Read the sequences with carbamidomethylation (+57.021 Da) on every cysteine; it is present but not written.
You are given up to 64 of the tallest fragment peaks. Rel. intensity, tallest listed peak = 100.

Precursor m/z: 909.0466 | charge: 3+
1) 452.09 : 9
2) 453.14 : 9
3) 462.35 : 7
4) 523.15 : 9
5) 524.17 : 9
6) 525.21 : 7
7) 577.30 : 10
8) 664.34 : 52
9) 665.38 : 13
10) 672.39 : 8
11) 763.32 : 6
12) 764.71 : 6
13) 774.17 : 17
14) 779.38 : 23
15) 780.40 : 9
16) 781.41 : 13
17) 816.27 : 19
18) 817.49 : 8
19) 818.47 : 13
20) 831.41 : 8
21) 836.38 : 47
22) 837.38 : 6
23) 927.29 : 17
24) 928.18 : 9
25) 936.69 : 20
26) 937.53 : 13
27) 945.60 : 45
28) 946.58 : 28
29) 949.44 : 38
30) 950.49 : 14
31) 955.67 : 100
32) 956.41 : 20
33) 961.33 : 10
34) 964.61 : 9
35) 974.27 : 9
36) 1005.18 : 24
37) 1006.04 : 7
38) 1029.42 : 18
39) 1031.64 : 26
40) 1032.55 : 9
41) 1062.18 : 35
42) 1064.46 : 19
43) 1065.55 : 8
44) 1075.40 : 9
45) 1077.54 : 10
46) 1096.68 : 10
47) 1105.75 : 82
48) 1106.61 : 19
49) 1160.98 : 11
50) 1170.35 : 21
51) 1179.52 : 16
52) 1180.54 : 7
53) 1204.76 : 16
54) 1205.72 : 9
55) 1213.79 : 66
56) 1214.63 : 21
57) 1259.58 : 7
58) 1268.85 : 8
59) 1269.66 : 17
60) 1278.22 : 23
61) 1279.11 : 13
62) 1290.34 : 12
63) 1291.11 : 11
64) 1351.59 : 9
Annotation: 462.35 y4+, 577.30 y5+, 664.34 y6+, 779.38 y7+, 836.38 y8+, 949.44 y9+, 1064.46 y10+, 1179.52 y11+, 1351.59 y13+, 955.67 y18++, 1005.18 y19++, 1062.18 y20++, 1105.75 y21++, 1213.79 y23++, 1278.22 y24++, 816.27 b8+, 1029.42 b10+, 1259.58 b12+, 774.17 b15++, 831.41 b16++, 945.60 b18++, 1031.64 b20++, 1075.40 b21++, 1290.34 b25++, 764.71 b15-H2O++, 665.38 y6+ 13C, 780.40 y7+ 13C, 837.38 y8+ 13C, 950.49 y9+ 13C, 1065.55 y10+ 13C, 1180.54 y11+ 13C
Candidate sequences:
1. GLESESNVGRDDDGDDDLGDSDDTVK (firm)
Source protein: Lipoprotein (Bd3719, Q6MH42)
Location: 255-280
Organism: Bdellovibrio bacteriovorus
Precursor neutral mass: 2724.118 Da

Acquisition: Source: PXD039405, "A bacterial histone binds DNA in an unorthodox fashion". Sample conditions: organism: Bdellovibrio bacteriovorus; material: cells; extract: sucrose gradient top fraction (soluble cytosolic proteins); method: LTQ Orbitrap Velos, CID, 120 min stepped gradient. Protease: trypsin. Fragmentation method: CID. Low-resolution MS/MS; allow 0.5 m/z on fragment masses.